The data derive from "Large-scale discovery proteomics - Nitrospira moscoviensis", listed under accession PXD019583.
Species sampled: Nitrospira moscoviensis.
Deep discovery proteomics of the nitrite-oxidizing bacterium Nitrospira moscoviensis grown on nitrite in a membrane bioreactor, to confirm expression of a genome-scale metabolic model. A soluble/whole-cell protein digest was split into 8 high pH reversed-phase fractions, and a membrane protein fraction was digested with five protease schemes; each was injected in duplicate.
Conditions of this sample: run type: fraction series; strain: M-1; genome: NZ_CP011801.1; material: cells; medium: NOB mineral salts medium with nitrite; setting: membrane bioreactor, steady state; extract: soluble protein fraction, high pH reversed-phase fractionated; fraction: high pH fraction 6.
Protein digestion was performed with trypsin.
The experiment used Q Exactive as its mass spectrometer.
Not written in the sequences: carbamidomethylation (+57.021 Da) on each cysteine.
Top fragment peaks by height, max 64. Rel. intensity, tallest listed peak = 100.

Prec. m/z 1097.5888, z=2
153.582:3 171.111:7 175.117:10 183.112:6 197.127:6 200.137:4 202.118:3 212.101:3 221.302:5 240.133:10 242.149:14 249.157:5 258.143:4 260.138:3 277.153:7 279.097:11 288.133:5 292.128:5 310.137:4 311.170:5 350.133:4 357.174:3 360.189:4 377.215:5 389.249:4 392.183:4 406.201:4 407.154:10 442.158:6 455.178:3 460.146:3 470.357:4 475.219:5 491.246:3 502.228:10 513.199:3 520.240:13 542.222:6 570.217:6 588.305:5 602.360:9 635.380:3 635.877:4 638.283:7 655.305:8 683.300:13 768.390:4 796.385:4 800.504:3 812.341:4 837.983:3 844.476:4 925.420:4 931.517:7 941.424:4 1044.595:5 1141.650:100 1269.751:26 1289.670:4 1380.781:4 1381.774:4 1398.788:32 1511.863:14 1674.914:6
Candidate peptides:
1) LGAYDYIEKPLSLENVTLR, firm, 99%
Molecular formula: C100H160N24O31 | Calculated monoisotopic mass: 2193.1681 Da | Share of listed intensity explained: 75% | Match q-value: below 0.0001 | Protein match: Nitrogen assimilation regulatory protein NtrX (ntrX, A0A0K2G9K9) | Taxon: Nitrospira moscoviensis
What each peak is:
153.582 3 ?
171.111 7 b2+
175.117 10 y1+
183.112 6 ?
197.127 6 ?
200.137 4 ?
202.118 3 ?
212.101 3 ?
221.302 5 ?
240.133 10 internal EK-H2O
242.149 14 b3+
249.157 5 internal YI-CO
258.143 4 internal EK
260.138 3 ?
277.153 7 internal YI
279.097 11 internal YD
288.133 5 ?
292.128 5 internal GAY
310.137 4 ?
311.170 5 ?
350.133 4 internal AYD
357.174 3 internal LEN
360.189 4 ?
377.215 5 ?
389.249 4 y3+
392.183 4 ?
406.201 4 ?
407.154 10 internal GAYD
442.158 6 internal YDY
455.178 3 ?
460.146 3 ?
470.357 4 ?
475.219 5 ?
491.246 3 ?
502.228 10 b5-H2O+
513.199 3 ?
520.240 13 b5+
542.222 6 ?
570.217 6 ?
588.305 5 ?
602.360 9 y5+
635.380 3 y11++
635.877 4 y11++ isotope
638.283 7 ?
655.305 8 a6+
683.300 13 b6+
768.390 4 a7+
796.385 4 b7+
800.504 3 ?
812.341 4 ?
837.983 3 y14++
844.476 4 y7+
925.420 4 b8+
931.517 7 y8+
941.424 4 ?
1044.595 5 y9+
1141.650 100 y10+
1269.751 26 y11+
1289.670 4 ?
1380.781 4 y12-H2O+
1381.774 4 y12-NH3+
1398.788 32 y12+
1511.863 14 y13+
1674.914 6 y14+